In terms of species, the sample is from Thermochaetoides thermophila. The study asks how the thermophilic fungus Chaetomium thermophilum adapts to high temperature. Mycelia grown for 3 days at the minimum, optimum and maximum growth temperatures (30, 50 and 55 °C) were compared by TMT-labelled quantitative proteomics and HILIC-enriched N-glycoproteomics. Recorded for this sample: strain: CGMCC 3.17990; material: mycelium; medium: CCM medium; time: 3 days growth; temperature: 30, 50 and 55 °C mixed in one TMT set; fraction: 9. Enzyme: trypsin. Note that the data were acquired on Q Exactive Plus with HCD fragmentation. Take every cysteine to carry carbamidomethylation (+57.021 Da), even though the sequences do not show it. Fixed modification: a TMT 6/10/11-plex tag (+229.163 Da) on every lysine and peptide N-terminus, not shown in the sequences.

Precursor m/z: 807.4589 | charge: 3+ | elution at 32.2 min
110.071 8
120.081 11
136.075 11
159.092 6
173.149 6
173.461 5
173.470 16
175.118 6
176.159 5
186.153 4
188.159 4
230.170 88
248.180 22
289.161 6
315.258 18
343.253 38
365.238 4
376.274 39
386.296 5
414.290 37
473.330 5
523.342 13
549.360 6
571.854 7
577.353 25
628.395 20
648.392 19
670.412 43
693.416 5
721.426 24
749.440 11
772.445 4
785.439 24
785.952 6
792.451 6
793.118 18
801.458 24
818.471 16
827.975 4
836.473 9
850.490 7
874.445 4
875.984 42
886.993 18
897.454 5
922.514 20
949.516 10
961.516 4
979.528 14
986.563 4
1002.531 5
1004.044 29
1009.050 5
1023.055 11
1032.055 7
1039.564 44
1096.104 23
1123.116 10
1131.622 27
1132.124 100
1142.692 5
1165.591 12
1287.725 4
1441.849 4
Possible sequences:
1. LAYATTEGELKDFFK - confident, 99%
Modifications: only the fixed ones; Calculated monoisotopic mass: 2419.3607 Da; Precursor mass error: -2.4 ppm; Intensity explained: 69%; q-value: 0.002; Protein: RRM domain-containing protein (CTHT_0034440, G0S6C7); Location: 60-74
Labelled peaks: 230.170 -> intact tag | 1039.564 -> y14^2 | 670.412 -> y3 | 875.984 -> b12^2 | 376.274 -> y1 | 343.253 -> b1 | 414.290 -> b2 | 1004.044 -> y13^2 | 577.353 -> b3 | 721.426 -> y8^2 | 785.439 -> y4 | 801.458 -> p-H2O^3 | 628.395 -> y6^2 | 922.514 -> y12^2 | 648.392 -> b4 | 315.258 -> a1 | 886.993 -> y11^2 | 818.471 -> b11^2 | 979.528 -> b7 | 523.342 -> y2 | 1165.591 -> b9 | 749.440 -> b5 | 136.075 -> imm. Y | 120.081 -> imm. F | 1023.055 -> b14^2 | 949.516 -> b13^2 | 836.473 -> y10^2 | 571.854 -> y5^2 | 850.490 -> b6 | 785.952 -> y9^2 | 549.360 -> a3 | 1142.692 -> y5 | 386.296 -> a2 | 1441.849 -> y8 | 961.516 -> b7-H2O